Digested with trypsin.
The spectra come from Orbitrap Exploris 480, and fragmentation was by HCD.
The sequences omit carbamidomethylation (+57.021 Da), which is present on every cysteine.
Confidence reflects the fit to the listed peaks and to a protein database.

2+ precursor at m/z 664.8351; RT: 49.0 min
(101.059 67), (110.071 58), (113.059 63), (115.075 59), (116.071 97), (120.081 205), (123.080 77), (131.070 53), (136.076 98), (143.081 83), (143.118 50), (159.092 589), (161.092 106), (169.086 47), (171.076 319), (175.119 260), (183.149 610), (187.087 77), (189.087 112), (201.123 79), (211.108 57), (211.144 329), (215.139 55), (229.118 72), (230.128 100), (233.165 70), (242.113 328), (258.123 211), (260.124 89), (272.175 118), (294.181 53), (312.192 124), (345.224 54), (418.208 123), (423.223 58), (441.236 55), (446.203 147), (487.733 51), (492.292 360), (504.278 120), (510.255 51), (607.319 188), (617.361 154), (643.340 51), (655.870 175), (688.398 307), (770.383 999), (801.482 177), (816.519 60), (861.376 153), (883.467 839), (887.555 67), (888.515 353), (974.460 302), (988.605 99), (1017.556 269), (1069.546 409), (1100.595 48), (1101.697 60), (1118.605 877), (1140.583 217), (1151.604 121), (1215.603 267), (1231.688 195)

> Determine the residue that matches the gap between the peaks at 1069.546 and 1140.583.
The residue matching the gap of 71.037 is alanine (A), residue mass 71.037.

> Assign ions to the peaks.
175.119  y1 +R
345.224  y3 +GL
492.292  y4 +F
607.319  y5 +D
770.383  y6 +Y
883.467  y7 +I
1069.546  y8 +W
1140.583  y9 +A
189.087  b2 +ST
260.124  b3 +A
446.203  b4 +W
171.076  b2-H2O
242.113  b3-H2O
161.092  a2
418.208  a4
230.128  int. AW-CO
258.123  int. AW
120.081  F immonium
136.076  Y immonium
159.092  W immonium

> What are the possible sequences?
STAWIYDFGLR
Chance of being right: 99%

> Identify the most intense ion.
The annotation at m/z 770.383 is y6, which stands for the last 6 residues (YDFGLR), charge 1+.